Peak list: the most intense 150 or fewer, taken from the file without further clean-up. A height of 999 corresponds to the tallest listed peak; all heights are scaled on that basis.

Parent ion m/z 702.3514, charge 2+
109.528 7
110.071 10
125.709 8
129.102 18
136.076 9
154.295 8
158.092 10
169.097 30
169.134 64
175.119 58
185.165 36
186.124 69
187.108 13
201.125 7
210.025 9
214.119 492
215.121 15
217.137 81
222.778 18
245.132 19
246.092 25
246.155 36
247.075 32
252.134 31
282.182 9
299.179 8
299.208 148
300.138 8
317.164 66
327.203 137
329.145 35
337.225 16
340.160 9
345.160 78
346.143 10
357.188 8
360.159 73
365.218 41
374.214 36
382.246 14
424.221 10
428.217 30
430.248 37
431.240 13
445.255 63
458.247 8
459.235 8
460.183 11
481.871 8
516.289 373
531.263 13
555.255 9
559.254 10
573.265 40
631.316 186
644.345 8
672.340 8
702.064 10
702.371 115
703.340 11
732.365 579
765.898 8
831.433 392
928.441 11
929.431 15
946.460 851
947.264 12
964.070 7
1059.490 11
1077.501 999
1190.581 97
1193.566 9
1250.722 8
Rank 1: GGVIMDVTDAAQAR
Reliability: 99%
Other candidates: n/a
Mods: none | Elemental formula: C57H98N18O21S | Calculated mass: 1402.6875 Da | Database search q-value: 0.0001 | Species: Verticillium dahliae | Observed mass: 1402.688 Da | Order taken from the database: G1-V3
Matched peaks:
  1077.501 y10
  946.460 y9
  732.365 y7
  214.119 b3
  831.433 y8
  516.289 y5
  631.316 y6
  299.208 a4
  327.203 b4
  1190.581 y11
  217.137 int. IM-CO
  360.159 int. IMD
  186.124 a3
  445.255 y4
  175.119 y1
  573.265 b6
  430.248 a5
  374.214 y3
  246.155 y2
  247.075 int. MD
  245.132 int. IM
  929.431 y9-NH3
  215.121 b3+i
  928.441 y9-H2O
  1059.490 y10-H2O
  346.143 int. MDV
  158.092 y1-NH3
  555.255 b6-H2O
  644.345 a7
  458.247 b5
  357.188 y3-NH3
  672.340 b7
  201.125 int. VT

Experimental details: Sample: Verticillium dahliae JR2. Sample details: strain: JR2; material: mycelium; medium: potato dextrose medium; time: 72 h growth; extract: GFP-Trap affinity pull-down. Proteolysis: trypsin. Instrument of acquisition: Q Exactive HF. Multiply charged fragments may be listed at their singly charged m/z, since the data were charge-deconvoluted.